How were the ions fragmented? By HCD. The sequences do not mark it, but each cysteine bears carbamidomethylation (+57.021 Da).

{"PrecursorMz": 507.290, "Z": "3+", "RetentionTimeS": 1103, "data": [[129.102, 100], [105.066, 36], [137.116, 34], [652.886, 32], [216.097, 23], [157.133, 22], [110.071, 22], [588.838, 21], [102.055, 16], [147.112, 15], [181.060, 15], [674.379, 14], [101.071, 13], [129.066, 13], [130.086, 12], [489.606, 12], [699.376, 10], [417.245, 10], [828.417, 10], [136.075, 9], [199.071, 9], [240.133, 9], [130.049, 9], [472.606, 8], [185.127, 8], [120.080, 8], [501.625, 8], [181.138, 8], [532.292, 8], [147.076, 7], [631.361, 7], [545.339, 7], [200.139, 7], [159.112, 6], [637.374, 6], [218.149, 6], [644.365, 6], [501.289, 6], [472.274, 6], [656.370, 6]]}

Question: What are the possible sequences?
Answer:
1) SQKLNFKEKAQAK | 99%

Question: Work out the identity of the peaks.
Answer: y1-H2O 129.102, y11++ 652.886, b2 216.097, y10++ 588.838, immonium E 102.055, y1 147.112, y6 674.379, immonium Q 101.071, y1-NH3 130.086, y4 417.245, b2-NH3 199.071, immonium F 120.080, precursor-H2O+++ isotope 501.625, y9++ 532.292, y5 545.339, y2-H2O 200.139, y2 218.149, precursor-H2O+++ 501.289, y6-H2O 656.370

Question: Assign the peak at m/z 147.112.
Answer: What appears at m/z 147.112 is y1, namely the last residue (K), charge 1+.

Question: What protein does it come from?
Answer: Microtubule-associated protein 4 (MAP4, P27816), residues 1058 to 1070.